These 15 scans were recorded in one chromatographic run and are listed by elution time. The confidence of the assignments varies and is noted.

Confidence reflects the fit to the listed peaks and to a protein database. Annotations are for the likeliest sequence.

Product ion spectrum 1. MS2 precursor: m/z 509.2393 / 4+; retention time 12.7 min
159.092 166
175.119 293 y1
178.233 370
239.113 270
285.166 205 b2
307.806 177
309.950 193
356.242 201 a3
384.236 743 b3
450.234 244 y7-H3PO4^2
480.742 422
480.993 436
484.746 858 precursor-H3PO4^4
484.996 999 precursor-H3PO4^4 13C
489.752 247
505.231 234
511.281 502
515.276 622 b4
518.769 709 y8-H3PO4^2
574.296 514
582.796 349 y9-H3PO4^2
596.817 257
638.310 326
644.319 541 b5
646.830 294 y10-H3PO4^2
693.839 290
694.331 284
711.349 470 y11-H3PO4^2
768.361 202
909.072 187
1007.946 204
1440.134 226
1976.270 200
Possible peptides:
1. RQVMEQQHRQES[Phospho]LER (confidence 99%)
Formula: C78H133N30O30PS; Matched intensity: 53%; Protein match: Ena/VASP-like protein (Evl, P70429); Residues: 139-153; Neutral mass: 2032.928 Da; Residues the ladder does not order: R1-Q2, Q6-E14

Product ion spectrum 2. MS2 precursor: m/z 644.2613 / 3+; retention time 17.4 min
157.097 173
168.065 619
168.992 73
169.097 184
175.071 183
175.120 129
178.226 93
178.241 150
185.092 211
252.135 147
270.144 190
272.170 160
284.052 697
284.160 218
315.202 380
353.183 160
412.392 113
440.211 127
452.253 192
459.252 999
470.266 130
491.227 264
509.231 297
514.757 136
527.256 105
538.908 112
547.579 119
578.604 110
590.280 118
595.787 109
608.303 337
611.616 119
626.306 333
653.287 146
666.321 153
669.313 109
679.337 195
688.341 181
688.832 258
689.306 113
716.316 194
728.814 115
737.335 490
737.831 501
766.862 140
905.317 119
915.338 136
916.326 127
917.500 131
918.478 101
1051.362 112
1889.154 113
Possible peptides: not identified
Neutral mass: 1929.762 Da

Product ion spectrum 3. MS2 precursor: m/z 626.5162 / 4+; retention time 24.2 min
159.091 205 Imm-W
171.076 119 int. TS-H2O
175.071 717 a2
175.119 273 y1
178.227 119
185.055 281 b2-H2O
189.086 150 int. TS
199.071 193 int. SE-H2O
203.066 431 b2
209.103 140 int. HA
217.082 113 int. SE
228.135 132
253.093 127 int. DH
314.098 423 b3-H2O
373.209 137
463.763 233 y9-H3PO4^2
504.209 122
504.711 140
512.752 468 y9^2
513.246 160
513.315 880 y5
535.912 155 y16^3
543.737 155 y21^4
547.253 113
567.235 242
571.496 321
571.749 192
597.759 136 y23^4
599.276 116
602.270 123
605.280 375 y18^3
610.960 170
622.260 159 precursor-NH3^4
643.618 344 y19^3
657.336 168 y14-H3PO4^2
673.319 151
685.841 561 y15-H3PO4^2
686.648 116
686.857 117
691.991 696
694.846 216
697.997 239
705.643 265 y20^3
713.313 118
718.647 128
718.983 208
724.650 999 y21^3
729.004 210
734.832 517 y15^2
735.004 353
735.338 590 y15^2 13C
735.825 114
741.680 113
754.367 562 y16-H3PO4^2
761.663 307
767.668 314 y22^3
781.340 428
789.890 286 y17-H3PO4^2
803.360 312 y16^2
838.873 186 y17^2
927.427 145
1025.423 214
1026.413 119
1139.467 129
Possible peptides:
1. DSEGWDHAHGGGTGDTSRS[Phospho]PAGLR (confidence 75%)
2. DSEGWDHAHGGGTGDTS[Phospho]RSPAGLR (confidence 15%)
3. DSEGWDHAHGGGTGDT[Phospho]SRSPAGLR (confidence 5%)
The site of the modification is ambiguous.
Protein match: Rabphilin-3A (Rph3a, P47708); Residues: 244-267; Neutral mass: 2502.036 Da

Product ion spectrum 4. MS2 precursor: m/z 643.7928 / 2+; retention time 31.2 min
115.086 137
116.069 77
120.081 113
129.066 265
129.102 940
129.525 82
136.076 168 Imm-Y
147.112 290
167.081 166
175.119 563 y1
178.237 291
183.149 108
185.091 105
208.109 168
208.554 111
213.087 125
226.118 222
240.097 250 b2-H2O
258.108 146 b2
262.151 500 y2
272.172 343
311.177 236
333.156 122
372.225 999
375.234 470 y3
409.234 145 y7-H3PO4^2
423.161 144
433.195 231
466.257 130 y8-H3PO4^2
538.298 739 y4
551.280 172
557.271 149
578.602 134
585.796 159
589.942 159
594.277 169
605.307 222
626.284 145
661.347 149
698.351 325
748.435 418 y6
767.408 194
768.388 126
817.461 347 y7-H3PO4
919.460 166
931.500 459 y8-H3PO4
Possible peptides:
1. EQNS[Phospho]PIYISR (confidence 99%)
Formula: C52H84N15O21P; Matched intensity: 36%; Neutral mass: 1285.571 Da; Residues the ladder does not order: E1-Q2, N3-S4, P5-I6

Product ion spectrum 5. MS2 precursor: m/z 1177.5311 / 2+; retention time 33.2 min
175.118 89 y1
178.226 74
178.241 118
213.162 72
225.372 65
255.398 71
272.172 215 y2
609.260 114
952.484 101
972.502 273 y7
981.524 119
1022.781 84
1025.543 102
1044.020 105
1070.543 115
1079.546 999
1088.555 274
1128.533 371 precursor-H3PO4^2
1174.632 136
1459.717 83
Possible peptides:
1. LC[Carbamidomethyl]WQGS[Phospho]PGLESSRRDLC[Carbamidomethyl]PR (confidence 30%)
2. LC[Carbamidomethyl]WQGSPGLESS[Phospho]RRDLC[Carbamidomethyl]PR (confidence 15%)
3. LC[Carbamidomethyl]WQGSPGLES[Phospho]SRRDLC[Carbamidomethyl]PR (confidence 15%)
4. something unlisted (confidence 40%)
The site of the modification is ambiguous.
Neutral mass: 2353.048 Da

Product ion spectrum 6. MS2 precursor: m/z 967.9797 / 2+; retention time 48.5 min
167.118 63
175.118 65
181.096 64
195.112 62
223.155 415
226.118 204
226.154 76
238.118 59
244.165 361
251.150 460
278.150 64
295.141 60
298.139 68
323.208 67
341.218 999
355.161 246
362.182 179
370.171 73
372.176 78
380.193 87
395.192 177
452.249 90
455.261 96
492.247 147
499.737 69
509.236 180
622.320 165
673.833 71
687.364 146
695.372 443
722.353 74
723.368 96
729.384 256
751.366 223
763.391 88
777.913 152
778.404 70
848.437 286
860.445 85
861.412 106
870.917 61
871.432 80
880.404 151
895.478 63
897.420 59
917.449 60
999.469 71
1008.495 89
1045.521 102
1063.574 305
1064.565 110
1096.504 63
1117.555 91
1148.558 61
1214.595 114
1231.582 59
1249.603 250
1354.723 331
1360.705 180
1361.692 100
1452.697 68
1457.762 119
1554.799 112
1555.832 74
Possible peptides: unknown
Neutral mass: 1933.945 Da

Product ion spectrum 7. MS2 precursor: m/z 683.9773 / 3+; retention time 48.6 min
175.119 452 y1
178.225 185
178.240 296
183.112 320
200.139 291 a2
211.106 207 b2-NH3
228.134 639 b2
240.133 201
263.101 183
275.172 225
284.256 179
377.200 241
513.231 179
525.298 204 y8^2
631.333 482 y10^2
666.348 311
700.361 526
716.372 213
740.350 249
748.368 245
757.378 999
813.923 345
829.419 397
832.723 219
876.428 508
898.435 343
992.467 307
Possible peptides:
1. LNINS[Phospho]S[Phospho]PDEHEPLLRR (confidence 90%)
Formula: C80H134N26O33P2; Matched intensity: 25%; Protein match: Bone morphogenetic protein receptor type-2 (Bmpr2, O35607); Residues: 858-873; Neutral mass: 2048.910 Da; Residues the ladder does not order: L1-N2, I3-S6, P7-D8, E9-R15

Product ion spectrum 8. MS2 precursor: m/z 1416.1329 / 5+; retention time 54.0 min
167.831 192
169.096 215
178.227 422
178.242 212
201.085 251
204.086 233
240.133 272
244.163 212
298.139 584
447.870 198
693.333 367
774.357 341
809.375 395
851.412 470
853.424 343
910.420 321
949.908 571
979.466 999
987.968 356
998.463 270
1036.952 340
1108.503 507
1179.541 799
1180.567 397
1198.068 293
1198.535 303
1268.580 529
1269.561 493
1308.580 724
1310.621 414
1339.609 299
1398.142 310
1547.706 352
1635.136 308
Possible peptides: not identified
Neutral mass: 7075.628 Da

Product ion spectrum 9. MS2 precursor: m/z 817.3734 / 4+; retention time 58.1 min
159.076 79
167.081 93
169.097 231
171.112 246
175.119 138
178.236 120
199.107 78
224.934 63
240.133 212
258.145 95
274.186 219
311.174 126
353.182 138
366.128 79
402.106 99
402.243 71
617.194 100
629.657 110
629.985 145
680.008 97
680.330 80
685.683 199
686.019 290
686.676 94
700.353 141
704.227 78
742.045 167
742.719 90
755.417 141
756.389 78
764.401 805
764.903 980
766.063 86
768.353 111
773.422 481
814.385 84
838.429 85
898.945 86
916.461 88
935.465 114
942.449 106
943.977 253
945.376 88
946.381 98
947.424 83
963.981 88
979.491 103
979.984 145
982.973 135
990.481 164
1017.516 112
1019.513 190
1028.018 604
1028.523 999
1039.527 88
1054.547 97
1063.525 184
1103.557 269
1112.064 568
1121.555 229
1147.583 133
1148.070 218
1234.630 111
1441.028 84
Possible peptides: unknown
Neutral mass: 3265.464 Da

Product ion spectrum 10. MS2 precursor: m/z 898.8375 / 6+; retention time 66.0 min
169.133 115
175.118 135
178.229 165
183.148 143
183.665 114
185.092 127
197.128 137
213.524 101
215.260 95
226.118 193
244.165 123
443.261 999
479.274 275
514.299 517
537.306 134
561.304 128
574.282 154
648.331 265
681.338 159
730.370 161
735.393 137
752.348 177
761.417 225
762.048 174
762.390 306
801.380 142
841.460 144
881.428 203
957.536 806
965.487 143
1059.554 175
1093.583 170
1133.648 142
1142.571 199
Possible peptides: unknown
Neutral mass: 5386.981 Da

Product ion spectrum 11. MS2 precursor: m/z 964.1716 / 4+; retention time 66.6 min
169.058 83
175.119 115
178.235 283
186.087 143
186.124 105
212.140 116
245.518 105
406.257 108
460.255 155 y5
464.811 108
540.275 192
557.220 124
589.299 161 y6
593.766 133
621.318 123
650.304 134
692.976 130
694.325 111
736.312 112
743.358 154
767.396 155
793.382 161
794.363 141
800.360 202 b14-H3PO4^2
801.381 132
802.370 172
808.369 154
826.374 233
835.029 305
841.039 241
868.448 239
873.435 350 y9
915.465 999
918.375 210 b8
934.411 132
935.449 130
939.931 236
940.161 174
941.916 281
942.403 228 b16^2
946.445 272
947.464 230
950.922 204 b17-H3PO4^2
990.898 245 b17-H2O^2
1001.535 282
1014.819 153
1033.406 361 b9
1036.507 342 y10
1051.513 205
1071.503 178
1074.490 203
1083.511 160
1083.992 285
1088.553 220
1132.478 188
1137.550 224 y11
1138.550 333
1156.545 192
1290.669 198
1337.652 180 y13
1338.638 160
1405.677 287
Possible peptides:
1. SDRYSGHDDLIRS[Phospho]DVSDIS[Phospho]THTVTYGNIEGNAAK (confidence 35%)
2. SDRYSGHDDLIRS[Phospho]DVSDIST[Phospho]HTVTYGNIEGNAAK (confidence 20%)
3. SDRYSGHDDLIRS[Phospho]DVSDISTHT[Phospho]VTYGNIEGNAAK (confidence 10%)
4. SDRYSGHDDLIRS[Phospho]DVS[Phospho]DISTHTVTYGNIEGNAAK (confidence 5%)
5. something unlisted (confidence 30%)
The site of the modification is ambiguous.
Neutral mass: 3852.657 Da

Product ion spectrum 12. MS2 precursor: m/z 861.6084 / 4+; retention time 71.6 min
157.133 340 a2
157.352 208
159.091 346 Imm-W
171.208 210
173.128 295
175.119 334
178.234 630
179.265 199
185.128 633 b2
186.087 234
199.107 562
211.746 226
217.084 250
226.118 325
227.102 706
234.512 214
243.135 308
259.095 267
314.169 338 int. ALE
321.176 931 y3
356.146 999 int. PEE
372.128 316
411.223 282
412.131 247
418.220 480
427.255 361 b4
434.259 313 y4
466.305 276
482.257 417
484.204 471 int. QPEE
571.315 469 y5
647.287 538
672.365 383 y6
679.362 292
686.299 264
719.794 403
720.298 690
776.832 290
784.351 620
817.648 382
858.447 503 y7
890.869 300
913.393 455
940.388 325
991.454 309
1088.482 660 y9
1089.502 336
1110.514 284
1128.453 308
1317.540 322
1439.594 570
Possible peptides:
1. IALESVGQPEEQMES[Phospho]GNC[Carbamidomethyl]SGGDDDWTHLSSK (confidence 50%)
2. IALES[Phospho]VGQPEEQMESGNC[Carbamidomethyl]SGGDDDWTHLSSK (confidence 20%)
3. IALESVGQPEEQMESGNC[Carbamidomethyl]S[Phospho]GGDDDWTHLSSK (confidence 20%)
The site of the modification is ambiguous.
Protein match: Sequestosome-1 (Sqstm1, Q64337); Residues: 316-346; Neutral mass: 3442.404 Da

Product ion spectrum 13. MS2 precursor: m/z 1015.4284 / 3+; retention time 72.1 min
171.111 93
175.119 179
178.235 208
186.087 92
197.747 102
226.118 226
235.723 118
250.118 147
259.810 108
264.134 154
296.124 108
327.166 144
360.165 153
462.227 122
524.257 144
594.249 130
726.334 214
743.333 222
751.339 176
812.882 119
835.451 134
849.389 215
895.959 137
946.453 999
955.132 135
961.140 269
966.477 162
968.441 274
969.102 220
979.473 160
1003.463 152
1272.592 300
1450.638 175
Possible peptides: unidentified
Neutral mass: 3043.263 Da

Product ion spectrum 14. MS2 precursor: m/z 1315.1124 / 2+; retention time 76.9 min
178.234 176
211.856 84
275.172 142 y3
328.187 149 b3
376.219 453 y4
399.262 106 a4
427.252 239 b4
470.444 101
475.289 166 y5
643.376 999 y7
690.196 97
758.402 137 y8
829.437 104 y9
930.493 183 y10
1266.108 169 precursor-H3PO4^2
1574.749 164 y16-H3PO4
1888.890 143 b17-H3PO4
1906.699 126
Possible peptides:
1. LVDVIC[Carbamidomethyl]EKMSES[Phospho]LDTADPAVTGAK (confidence 45%)
2. LVDVIC[Carbamidomethyl]EKMS[Phospho]ESLDTADPAVTGAK (confidence 45%)
The site of the modification is ambiguous.
Protein match: Ras-related protein Rab-3A (Rab3a, P63011); Residues: 179-202; Neutral mass: 2628.210 Da

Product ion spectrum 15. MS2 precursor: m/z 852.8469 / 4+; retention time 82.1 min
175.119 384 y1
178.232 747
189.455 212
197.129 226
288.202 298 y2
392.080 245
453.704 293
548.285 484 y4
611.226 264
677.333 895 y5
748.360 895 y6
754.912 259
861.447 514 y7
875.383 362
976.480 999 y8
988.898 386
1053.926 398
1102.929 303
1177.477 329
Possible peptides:
1. EAGHGS[Phospho]DKEDIS[Phospho]RDTEGMDEIDLAEMELR (confidence 45%)
2. EAGHGS[Phospho]DKEDISRDT[Phospho]EGMDEIDLAEMELR (confidence 25%)
3. EAGHGSDKEDIS[Phospho]RDT[Phospho]EGMDEIDLAEMELR (confidence 15%)
The site of the modification is ambiguous.
Protein match: Plasma membrane calcium-transporting ATPase 4 (Atp2b4, Q6Q477); Residues: 1060-1088; Neutral mass: 3407.358 Da

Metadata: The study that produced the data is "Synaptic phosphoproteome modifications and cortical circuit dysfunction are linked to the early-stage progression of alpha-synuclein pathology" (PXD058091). Material from Mus musculus was analysed. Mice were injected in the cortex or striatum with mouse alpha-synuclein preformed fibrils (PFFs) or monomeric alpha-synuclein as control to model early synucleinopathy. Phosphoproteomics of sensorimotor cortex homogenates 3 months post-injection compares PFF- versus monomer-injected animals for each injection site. Cortex homogenized in ammonium bicarbonate with inhibitors, acetone precipitated, reduced/alkylated (iodoethanol), barocycler trypsin digestion, C18 desalting, PolyMAC phosphopeptide enrichment; nanoLC C18 160-min gradient, Orbitrap Fusion Lumos DDA HCD. Conditions of this sample: strain: C57; material: sensorimotor cortex homogenate; treatment: alpha-synuclein preformed fibrils; time: 3 months post-injection; extract: phosphopeptide enrichment (PolyMAC). Protease: trypsin. Note that the data were acquired on Orbitrap Fusion Lumos with HCD fragmentation.